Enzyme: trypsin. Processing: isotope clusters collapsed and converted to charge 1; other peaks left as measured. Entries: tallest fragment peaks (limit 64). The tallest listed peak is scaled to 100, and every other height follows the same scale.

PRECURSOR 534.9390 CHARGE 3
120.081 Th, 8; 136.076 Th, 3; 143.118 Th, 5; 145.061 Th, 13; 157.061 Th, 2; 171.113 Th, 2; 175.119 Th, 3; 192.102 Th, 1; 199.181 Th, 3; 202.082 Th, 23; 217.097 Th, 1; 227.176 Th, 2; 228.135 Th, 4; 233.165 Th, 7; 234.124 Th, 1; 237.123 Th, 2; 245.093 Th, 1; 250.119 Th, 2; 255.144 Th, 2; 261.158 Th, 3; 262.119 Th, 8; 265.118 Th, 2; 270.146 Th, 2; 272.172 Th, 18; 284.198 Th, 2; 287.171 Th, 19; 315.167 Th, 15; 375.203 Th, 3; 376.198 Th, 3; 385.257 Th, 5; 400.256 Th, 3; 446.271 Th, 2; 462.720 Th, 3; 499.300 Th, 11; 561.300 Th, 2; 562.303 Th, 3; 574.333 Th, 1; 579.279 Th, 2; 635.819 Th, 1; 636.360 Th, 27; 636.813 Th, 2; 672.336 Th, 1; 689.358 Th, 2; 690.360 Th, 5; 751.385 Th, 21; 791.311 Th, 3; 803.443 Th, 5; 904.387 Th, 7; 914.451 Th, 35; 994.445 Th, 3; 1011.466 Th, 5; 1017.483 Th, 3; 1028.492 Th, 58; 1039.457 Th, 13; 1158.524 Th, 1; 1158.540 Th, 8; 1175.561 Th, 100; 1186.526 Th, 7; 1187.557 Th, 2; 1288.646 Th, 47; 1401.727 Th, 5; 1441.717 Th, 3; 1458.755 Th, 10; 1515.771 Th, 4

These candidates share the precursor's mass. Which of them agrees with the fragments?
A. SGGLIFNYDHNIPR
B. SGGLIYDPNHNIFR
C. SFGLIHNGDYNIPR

A fits best. Matched b and y ion counts: 18 for A, 9 for B and 5 for C.

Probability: 0.99
Fragment assignments: 175.119 is y1 +R | 272.172 is y2 +P | 385.257 is y3 +I | 499.300 is y4 +N | 636.360 is y5 +H | 751.385 is y6 +D | 376.198 is y6++ | 914.451 is y7 +Y | 1028.492 is y8 +N | 1175.561 is y9 +F | 1288.646 is y10 +I | 1401.727 is y11 +L | 1458.755 is y12 +G | 1515.771 is y13 +G | 145.061 is b2 +SG | 202.082 is b3 +G | 315.167 is b4 +L | 689.358 is b7 +IFN | 255.144 is y2-NH3 | 1011.466 is y8-NH3 | 1158.540 is y9-NH3 | 579.279 is y9-H2O++ | 635.819 is y10-H2O++ | 1441.717 is y12-NH3 | 672.336 is b7-NH3 | 287.171 is a4 | 143.118 is internal GL-CO | 171.113 is internal GL | 199.181 is internal LI-CO | 227.176 is internal LI | 228.135 is internal NI | 233.165 is internal IF-CO | 234.124 is internal FN-CO | 261.158 is internal IF | 262.119 is internal FN | 284.198 is internal GLI | 375.203 is internal IFN | 120.081 is Imm-F | 136.076 is Imm-Y